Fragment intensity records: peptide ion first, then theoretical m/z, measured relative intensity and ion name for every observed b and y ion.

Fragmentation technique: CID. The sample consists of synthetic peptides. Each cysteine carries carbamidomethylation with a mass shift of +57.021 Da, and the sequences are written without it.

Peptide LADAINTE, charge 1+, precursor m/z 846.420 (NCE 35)
1) 300.155 | 21 [b3]
2) 363.151 | 8 [y3]
3) 371.193 | 36 [b4]
4) 476.235 | 12 [y4]
5) 484.277 | 100 [b5]
6) 547.272 | 6 [y5]
7) 598.320 | 53 [b6]
8) 662.299 | 7 [y6]
9) 699.367 | 81 [b7]

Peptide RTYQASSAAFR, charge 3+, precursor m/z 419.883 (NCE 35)
1) 275.143 | 33 [b4++]
2) 276.150 | 33 [y5++]
3) 310.661 | 50 [b5++]
4) 319.666 | 33 [y6++]
5) 322.187 | 33 [y2]
6) 354.177 | 83 [b6++]
7) 355.185 | 33 [y7++]
8) 393.224 | 100 [y3]
9) 397.693 | 17 [b7++]
10) 433.212 | 67 [b8++]
11) 464.262 | 83 [y4]
12) 468.730 | 83 [b9++]
13) 500.746 | 33 [y9++]
14) 549.278 | 33 [b4]
15) 551.294 | 100 [y5]
16) 620.315 | 67 [b5]
17) 638.326 | 33 [y6]

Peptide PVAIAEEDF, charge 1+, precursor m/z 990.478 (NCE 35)
1) 381.250 | 12 [b4]
2) 452.287 | 13 [b5]
3) 539.198 | 1 [y4]
4) 581.329 | 26 [b6]
5) 610.235 | 6 [y5]
6) 710.372 | 46 [b7]
7) 723.320 | 13 [y6]
8) 794.357 | 11 [y7]
9) 825.399 | 100 [b8]

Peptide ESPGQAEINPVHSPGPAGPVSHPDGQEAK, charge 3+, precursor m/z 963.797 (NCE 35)
1) 314.135 | 2 [b3]
2) 324.153 | 1 [y6++]
3) 347.193 | 3 [y3]
4) 371.156 | 2 [b4]
5) 441.209 | 4 [y8++]
6) 475.251 | 4 [y4]
7) 484.725 | 3 [y9++]
8) 499.215 | 6 [b5]
9) 532.273 | 2 [y5]
10) 534.259 | 4 [y10++]
11) 570.252 | 10 [b6]
12) 582.786 | 9 [y11++]
13) 611.297 | 17 [y12++]
14) 630.304 | 6 [b12++]
15) 646.815 | 4 [y13++]
16) 647.299 | 13 [y6]
17) 673.820 | 4 [b13++]
18) 695.341 | 24 [y14++]
19) 699.294 | 18 [b7]
20) 722.347 | 2 [b14++]
21) 723.852 | 17 [y15++]
22) 744.352 | 76 [y7]
23) 750.857 | 3 [b15++]
24) 772.379 | 60 [y16++]
25) 799.384 | 20 [b16++]
26) 812.378 | 11 [b8]
27) 815.895 | 47 [y17++]
28) 834.902 | 13 [b17++]
29) 863.413 | 12 [b18++]
30) 881.411 | 15 [y8]
31) 884.424 | 45 [y18++]
32) 926.421 | 8 [b9]
33) 933.958 | 12 [y19++]
34) 968.443 | 6 [y9]
35) 982.485 | 73 [y20++]
36) 1004.990 | 3 [b21++]
37) 1023.474 | 8 [b10]
38) 1039.506 | 81 [y21++]
39) 1067.512 | 6 [y10]
40) 1073.519 | 42 [b22++]
41) 1096.048 | 69 [y22++]
42) 1122.046 | 13 [b23++]
43) 1122.543 | 3 [b11]
44) 1160.569 | 78 [y23++]
45) 1164.564 | 48 [y11]
46) 1179.559 | 9 [b24++]
47) 1196.088 | 100 [y24++]
48) 1208.070 | 4 [b25++]
49) 1221.586 | 19 [y12]
50) 1259.601 | 11 [b12]
51) 1288.628 | 15 [y26++]
52) 1292.623 | 4 [y13]
53) 1336.620 | 6 [b27++]
54) 1346.634 | 17 [b13]
55) 1372.139 | 36 [b28++]
56) 1380.670 | 3 [y28++]
57) 1389.676 | 10 [y14]
58) 1446.697 | 4 [y15]
59) 1500.708 | 9 [b15]
60) 1543.750 | 15 [y16]
61) 1597.760 | 2 [b16]
62) 1630.782 | 4 [y17]
63) 1668.798 | 9 [b17]
64) 1725.819 | 2 [b18]
65) 1963.962 | 1 [y20]

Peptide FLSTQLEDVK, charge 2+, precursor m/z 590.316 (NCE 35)
1) 246.181 | 9 [y2]
2) 261.160 | 21 [b2]
3) 348.192 | 5 [b3]
4) 361.208 | 7 [y3]
5) 416.724 | 1 [y7++]
6) 449.239 | 2 [b4]
7) 460.240 | 5 [y8++]
8) 490.251 | 11 [y4]
9) 516.782 | 4 [y9++]
10) 577.298 | 6 [b5]
11) 603.335 | 12 [y5]
12) 690.382 | 4 [b6]
13) 731.393 | 7 [y6]
14) 819.425 | 5 [b7]
15) 832.441 | 15 [y7]
16) 919.473 | 100 [y8]
17) 934.452 | 11 [b8]
18) 1032.557 | 2 [y9]
19) 1033.520 | 6 [b9]